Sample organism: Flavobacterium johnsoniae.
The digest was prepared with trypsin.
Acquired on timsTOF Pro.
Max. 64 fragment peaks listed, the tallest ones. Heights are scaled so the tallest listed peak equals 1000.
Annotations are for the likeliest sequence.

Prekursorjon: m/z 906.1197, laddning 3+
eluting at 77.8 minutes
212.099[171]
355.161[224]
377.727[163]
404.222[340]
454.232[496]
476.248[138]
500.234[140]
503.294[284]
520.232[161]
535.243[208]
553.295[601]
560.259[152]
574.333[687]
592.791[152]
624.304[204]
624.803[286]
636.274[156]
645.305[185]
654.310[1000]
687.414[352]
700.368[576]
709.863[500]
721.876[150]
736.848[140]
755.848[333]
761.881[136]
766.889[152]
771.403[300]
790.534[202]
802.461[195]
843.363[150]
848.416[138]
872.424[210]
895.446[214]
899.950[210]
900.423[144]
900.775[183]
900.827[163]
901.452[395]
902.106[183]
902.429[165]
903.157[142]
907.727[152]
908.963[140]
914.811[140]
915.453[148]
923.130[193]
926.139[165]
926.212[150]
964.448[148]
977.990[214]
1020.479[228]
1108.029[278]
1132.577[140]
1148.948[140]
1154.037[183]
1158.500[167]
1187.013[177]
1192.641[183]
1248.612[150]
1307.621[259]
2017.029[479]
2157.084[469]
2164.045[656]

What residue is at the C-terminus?
That is arginine (R).

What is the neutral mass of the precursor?
It comes to 2715.337 Da, via (m/z − 1.00728) × 3.

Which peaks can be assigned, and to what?
404.222 -> y3; 454.232 -> b4; 503.294 -> y4; 553.295 -> b5; 574.333 -> y5; 687.414 -> y6; 700.368 -> b6; 709.863 -> y12²⁺; 766.889 -> y13²⁺; 771.403 -> b7; 872.424 -> y15²⁺; 902.429 -> b8; 1192.641 -> y10; 2164.045 -> y19

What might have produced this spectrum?
* ENPIVFAMANPNPEIDYNLAVQTR | 98%

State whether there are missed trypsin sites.
No.

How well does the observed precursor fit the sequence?
Calculated m/z 906.1182 implies an error of +1.7 ppm.